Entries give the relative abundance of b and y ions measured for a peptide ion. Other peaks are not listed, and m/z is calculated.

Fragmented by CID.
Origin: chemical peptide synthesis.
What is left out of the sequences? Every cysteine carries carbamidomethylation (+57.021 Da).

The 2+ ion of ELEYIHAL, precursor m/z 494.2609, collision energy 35
203.139	2 <y2>
243.134	6 <b2>
308.676	2 <y5++>
340.198	68 <y3>
372.177	5 <b3>
373.198	11 <y6++>
428.714	8 <b7++>
429.740	1 <y7++>
453.282	95 <y4>
535.240	1 <b4>
616.345	100 <y5>
648.324	2 <b5>
745.388	18 <y6>
856.420	2 <b7>

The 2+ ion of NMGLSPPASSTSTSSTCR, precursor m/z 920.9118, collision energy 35
303.112	6 <b3>
416.196	5 <b4>
436.197	2 <y3>
503.228	12 <b5>
523.229	4 <y4>
600.281	1 <b6>
610.261	5 <y5>
621.275	1 <y12++>
669.801	87 <y13++>
711.309	3 <y6>
713.317	16 <y14++>
768.371	3 <b8>
769.859	3 <y15++>
798.341	18 <y7>
855.403	4 <b9>
863.890	7 <y17++>
899.389	7 <y8>
942.435	2 <b10>
986.421	9 <y9>
1043.483	2 <b11>
1073.453	10 <y10>
1130.515	2 <b12>
1144.490	3 <y11>
1241.543	9 <y12>
1318.594	1 <b14>
1338.595	100 <y13>
1425.627	30 <y14>
1538.712	1 <y15>
1595.733	1 <y16>

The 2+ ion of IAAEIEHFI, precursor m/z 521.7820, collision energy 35
185.128	20 <b2>
256.166	7 <b3>
279.170	4 <y2>
382.701	1 <b7++>
385.208	16 <b4>
416.229	13 <y3>
429.721	14 <y7++>
456.235	46 <b8++>
465.240	13 <y8++>
498.292	22 <b5>
545.272	24 <y4>
627.335	6 <b6>
658.356	37 <y5>
764.394	8 <b7>
787.398	24 <y6>
858.436	100 <y7>
911.462	15 <b8>
929.473	17 <y8>

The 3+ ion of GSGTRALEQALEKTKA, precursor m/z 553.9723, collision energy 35
218.150	6 <y2>
224.150	2 <y4++>
230.119	7 <b5++>
288.671	1 <y5++>
303.130	2 <b4>
319.198	10 <y3>
322.180	3 <b7++>
345.213	20 <y6++>
380.732	20 <y7++>
386.701	10 <b8++>
444.761	10 <y8++>
447.293	40 <y4>
450.730	28 <b9++>
459.231	15 <b5>
486.249	53 <b10++>
509.282	26 <y9++>
530.268	100 <b6>
542.791	59 <b11++>
565.824	1 <y10++>
576.335	50 <y5>
601.343	9 <y11++>
607.312	16 <b12++>
643.352	37 <b7>
671.360	23 <b13++>
679.394	9 <y12++>
689.419	66 <y6>
721.884	37 <b14++>
729.917	12 <y13++>
758.428	47 <y14++>
760.456	45 <y7>
772.395	54 <b8>
785.931	95 <b15++>
801.944	2 <y15++>
888.515	8 <y8>
900.453	18 <b9>
971.490	24 <b10>
1017.557	2 <y9>
1084.575	4 <b11>
1213.617	6 <b12>

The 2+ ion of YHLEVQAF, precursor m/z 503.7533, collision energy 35
166.086	34 <y1>
237.123	31 <y2>
301.130	3 <b2>
365.182	14 <y3>
385.695	8 <b6++>
414.214	13 <b3>
421.214	73 <b7++>
422.222	2 <y7++>
464.250	16 <y4>
543.256	11 <b4>
593.293	4 <y5>
642.325	29 <b5>
706.377	5 <y6>
770.383	73 <b6>
841.420	100 <b7>

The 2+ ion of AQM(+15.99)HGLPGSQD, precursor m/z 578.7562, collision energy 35
262.103	2 <y2>
349.135	1 <y3>
448.208	1 <b9++>
484.197	2 <b4>
503.210	100 <y5>
512.237	25 <b10++>
541.219	1 <b5>
654.303	89 <b6>
751.356	3 <b7>
808.377	3 <b8>
895.409	4 <b9>

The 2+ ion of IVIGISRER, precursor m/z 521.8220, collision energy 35
175.119	38 <y1>
213.160	40 <b2>
304.162	11 <y2>
326.244	4 <b3>
330.693	4 <y5++>
359.204	18 <y6++>
370.245	1 <b7++>
383.265	16 <b4>
415.746	100 <y7++>
434.766	2 <b8++>
460.263	4 <y3>
465.280	39 <y8++>
496.349	6 <b5>
547.295	16 <y4>
583.381	1 <b6>
660.379	8 <y5>
717.400	38 <y6>
739.482	15 <b7>
830.484	38 <y7>
868.525	71 <b8>
929.553	2 <y8>

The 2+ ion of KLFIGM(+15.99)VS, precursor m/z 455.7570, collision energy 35
205.118	25 <y2>
242.186	9 <b2>
352.154	4 <y3>
353.701	18 <b6++>
389.255	69 <b3>
403.236	53 <b7++>
409.175	57 <y4>
502.339	84 <b4>
522.259	27 <y5>
559.360	5 <b5>
669.328	14 <y6>
706.396	62 <b6>
782.412	3 <y7>
805.464	100 <b7>

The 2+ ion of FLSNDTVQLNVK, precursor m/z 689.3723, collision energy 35
246.181	4 <y2>
261.160	14 <b2>
348.192	5 <b3>
360.224	19 <y3>
462.235	2 <b4>
473.308	30 <y4>
559.296	27 <y10++>
577.262	15 <b5>
601.367	44 <y5>
615.838	10 <y11++>
678.309	6 <b6>
700.435	23 <y6>
777.378	9 <b7>
801.483	28 <y7>
905.436	10 <b8>
916.510	21 <y8>
1018.520	11 <b9>
1030.553	20 <y9>
1117.585	100 <y10>
1132.563	5 <b10>
1231.632	10 <b11>

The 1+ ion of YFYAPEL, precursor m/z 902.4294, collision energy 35
311.139	7 <b2>
358.197	100 <y3>
429.234	19 <y4>
474.202	20 <b3>
545.239	30 <b4>
592.298	13 <y5>
642.292	5 <b5>
771.335	19 <b6>